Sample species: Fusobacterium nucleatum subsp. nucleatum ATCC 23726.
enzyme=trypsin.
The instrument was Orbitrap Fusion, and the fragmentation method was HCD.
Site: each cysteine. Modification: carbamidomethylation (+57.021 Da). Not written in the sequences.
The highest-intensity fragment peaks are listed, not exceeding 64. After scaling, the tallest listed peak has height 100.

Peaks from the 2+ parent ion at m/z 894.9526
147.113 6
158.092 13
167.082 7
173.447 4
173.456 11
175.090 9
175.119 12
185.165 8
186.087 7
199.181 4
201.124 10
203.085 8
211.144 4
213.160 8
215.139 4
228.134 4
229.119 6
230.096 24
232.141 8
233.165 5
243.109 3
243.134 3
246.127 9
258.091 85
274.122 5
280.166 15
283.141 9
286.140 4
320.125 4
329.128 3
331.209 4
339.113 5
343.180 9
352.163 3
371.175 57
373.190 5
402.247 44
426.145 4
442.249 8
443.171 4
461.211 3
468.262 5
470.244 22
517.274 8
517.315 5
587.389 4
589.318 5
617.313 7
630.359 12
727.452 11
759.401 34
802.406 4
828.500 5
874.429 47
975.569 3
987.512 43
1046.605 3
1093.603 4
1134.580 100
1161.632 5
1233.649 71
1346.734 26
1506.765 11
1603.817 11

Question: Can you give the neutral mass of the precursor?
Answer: Result 1787.891 Da; calc: (m/z − 1.00728) × 2.

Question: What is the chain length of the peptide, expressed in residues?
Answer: A total of 16 residues.

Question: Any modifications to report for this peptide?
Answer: No, there is none to report.

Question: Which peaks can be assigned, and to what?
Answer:
| m/z | ion |
|---|---|
| 175.119 | y1 |
| 232.141 | y2 |
| 331.209 | y3 |
| 402.247 | y4 |
| 517.274 | y5 |
| 630.359 | y6 |
| 759.401 | y7 |
| 874.429 | y8 |
| 987.512 | y9 |
| 1134.580 | y10 |
| 1233.649 | y11 |
| 1346.734 | y12 |
| 1506.765 | y13 |
| 1603.817 | y14 |
| 186.087 | b2 |
| 283.141 | b3 |
| 443.171 | b4 |
| 426.145 | b4-NH3 |
| 158.092 | a2 |
| 185.165 | int. IV-CO |
| 201.124 | int. ID-CO |
| 213.160 | int. IV |
| 215.139 | int. EI-CO |
| 228.134 | int. AVG |
| 229.119 | int. ID |
| 230.096 | int. PC-CO |
| 243.134 | int. EI |
| 246.127 | int. CI-CO |
| 258.091 | int. PC |
| 274.122 | int. CI |
| 286.140 | int. DAV |
| 329.128 | int. APC |
| 371.175 | int. PCI |
| 373.190 | int. CIV |
| 470.244 | int. PCIV |
| 617.313 | int. PCIVF |

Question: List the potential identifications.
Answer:
- NAPCIVFIDEIDAVGR (confidence 0.99)

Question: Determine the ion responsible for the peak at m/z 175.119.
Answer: Peak at m/z 175.119, assigned y1: the last residue (R), charge 1+.

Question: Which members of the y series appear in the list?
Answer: y1, y2, y3, y4, y5, y6, y7, y8, y9, y10, y11, y12, y13 and y14.

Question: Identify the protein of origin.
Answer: ATP-dependent zinc metalloprotease FtsH (hflB, D5RDE4), residues 363 to 378.

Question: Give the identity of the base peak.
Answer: Ion y10 is the peak at m/z 1134.580: the last 10 residues (FIDEIDAVGR), charge 1+.